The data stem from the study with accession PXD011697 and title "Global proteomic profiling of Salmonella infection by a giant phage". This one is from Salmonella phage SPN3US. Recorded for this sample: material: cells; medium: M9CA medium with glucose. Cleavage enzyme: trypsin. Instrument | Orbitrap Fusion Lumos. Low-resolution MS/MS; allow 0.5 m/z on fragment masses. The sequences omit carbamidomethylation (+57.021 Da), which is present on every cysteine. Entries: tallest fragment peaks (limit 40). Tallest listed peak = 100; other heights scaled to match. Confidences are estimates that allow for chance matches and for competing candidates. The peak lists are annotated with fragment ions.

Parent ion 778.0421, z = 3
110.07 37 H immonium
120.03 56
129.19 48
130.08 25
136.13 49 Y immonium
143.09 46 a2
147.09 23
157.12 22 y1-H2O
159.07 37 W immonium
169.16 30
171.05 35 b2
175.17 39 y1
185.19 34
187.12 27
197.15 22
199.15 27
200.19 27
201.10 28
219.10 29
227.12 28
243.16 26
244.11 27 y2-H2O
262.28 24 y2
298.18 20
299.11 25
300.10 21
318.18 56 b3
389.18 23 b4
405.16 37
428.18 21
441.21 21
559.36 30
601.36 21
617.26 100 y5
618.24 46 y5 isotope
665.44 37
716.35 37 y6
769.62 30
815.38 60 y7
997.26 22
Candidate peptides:
- GIM[Oxidation]AWEPGHLVYM[Oxidation]VVPEESR (fairly high)
Formula: C104H158N26O31S2
Calculated monoisotopic mass: 2331.1028 Da
Share of listed intensity explained: 47%
Backbone bonds with an ion: 8 of 19
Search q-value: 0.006
Protein match: Putative acetyltransferase (SPN3US_0088, G5DEI1)
Protein positions: 47-66
Species: Salmonella phage
Observed mass: 2331.104 Da
Order taken from the database: G1-I2, W5-M13, P16-E18